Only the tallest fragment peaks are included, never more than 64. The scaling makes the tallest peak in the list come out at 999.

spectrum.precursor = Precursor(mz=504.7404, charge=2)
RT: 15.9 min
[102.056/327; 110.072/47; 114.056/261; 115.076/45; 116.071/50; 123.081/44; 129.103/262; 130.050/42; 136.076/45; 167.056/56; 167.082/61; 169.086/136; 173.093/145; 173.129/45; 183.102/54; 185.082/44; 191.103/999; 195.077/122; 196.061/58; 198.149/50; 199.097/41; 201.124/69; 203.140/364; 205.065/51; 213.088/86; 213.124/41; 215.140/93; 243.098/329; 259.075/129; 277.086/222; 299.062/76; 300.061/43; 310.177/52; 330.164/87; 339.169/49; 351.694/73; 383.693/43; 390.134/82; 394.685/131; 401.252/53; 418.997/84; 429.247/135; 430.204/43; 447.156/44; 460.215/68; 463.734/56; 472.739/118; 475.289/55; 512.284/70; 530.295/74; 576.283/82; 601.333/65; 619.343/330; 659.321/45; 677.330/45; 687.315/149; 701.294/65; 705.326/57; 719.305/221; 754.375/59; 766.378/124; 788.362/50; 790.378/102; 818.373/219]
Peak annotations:
191.10  y2+
475.29  y5+
619.34  y7+
310.18  y7++
766.38  y8+
383.69  y8++
114.06  b1+
243.10  b2+
390.13  b3+
447.16  b4+
719.31  b7+
818.37  b8+
460.22  b9++
173.09  y2-H2O+
601.33  y7-H2O+
351.69  y8-CH4SO++
701.29  b7-H2O+
754.38  b8-CH4SO+
790.38  a8+
472.74  precursor-CH4SO++
173.13  internal VT-CO
201.12  internal VT
205.07  internal M[Oxidation]G
259.08  internal EM[Oxidation]-H2O
277.09  internal EM[Oxidation]
102.06  imm. E
Candidate sequences:
1. [Acetyl]-AEM[Oxidation]GSKGVTA | 99%
Modified residues: acetylation on the N-terminus and oxidation on M3
Calculated mass: 1007.4594 Da
Cleavages seen: 8 of 9
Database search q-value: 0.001
Source protein: Myc box-dependent-interacting protein 1 (Bin1, O08539)
Residues: 2-11
Taxon: Mus musculus
Neutral mass: 1007.466 Da

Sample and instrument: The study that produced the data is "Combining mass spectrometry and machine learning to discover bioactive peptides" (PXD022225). Sample: Mus musculus. The peptides were not produced by a protease digestion step. Peptides were fragmented with HCD.